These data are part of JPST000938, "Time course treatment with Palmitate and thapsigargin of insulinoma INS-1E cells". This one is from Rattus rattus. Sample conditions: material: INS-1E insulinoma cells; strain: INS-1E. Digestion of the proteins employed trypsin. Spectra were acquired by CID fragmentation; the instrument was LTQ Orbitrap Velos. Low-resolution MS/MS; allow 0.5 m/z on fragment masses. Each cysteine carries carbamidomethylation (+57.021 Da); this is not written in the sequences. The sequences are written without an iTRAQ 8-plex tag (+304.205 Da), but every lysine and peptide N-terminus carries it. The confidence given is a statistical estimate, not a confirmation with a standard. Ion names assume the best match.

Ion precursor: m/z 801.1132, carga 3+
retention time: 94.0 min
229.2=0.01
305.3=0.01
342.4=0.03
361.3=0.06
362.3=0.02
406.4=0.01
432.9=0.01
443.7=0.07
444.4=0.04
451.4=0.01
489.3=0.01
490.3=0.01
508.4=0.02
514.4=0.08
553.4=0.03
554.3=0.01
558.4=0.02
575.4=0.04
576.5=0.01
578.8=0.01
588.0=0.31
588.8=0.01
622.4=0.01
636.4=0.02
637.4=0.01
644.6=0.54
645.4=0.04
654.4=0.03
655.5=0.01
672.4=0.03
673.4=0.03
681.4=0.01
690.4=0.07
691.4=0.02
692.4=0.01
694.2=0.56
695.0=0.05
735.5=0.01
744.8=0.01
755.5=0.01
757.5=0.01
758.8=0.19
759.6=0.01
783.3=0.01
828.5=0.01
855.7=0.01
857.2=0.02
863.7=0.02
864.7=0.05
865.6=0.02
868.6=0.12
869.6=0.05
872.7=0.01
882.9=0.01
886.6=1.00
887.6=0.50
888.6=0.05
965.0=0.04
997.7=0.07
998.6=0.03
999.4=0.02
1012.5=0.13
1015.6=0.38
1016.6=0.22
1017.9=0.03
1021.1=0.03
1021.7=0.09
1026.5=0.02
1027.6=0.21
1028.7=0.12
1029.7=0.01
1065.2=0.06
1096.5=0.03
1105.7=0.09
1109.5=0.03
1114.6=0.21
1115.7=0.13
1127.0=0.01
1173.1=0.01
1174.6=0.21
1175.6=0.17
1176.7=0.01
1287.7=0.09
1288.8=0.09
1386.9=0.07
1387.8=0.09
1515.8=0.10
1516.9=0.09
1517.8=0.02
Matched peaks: 361.3 y3, 362.3 y3 M+1, 443.7 y8(2+), 514.4 b6(2+), 553.4 b2, 554.3 b2 M+1, 575.4 y5, 576.5 y5 M+1, 588.0 b7(2+), 644.6 b8(2+), 654.4 b3, 655.5 b3 M+1, 672.4 y6-H2O, 690.4 y6, 691.4 y6 M+1, 694.2 b9(2+), 758.8 b10(2+), 864.7 b5, 868.6 y8-H2O, 869.6 y8-H2O M+1, 886.6 y8, 887.6 y8 M+1, 1012.5 b15-H2O(2+) or b15-NH3(2+), 1015.6 y9, 1016.6 y9 M+1, 1021.1 b15(2+), 1027.6 b6, 1028.7 b6 M+1, 1114.6 y10, 1115.7 y10 M+1, 1174.6 b7, 1175.6 b7 M+1, 1287.7 b8, 1386.9 b9, 1515.8 b10, 1516.9 b10 M+1
Hits:
1) TFTPLYFLVEPVDTLSVR [99%]
Modified residues: only the fixed ones
Chemical formula: C107[13C]7H177N24[15N]O31
Monoisotopic mass: 2400.3248 Da
Precursor error: -2.9 ppm
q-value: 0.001
Measured neutral mass: 2400.318 Da
Order taken from the database: T1-F2, P4-L5, P11-V12, T14-L15, S16-R18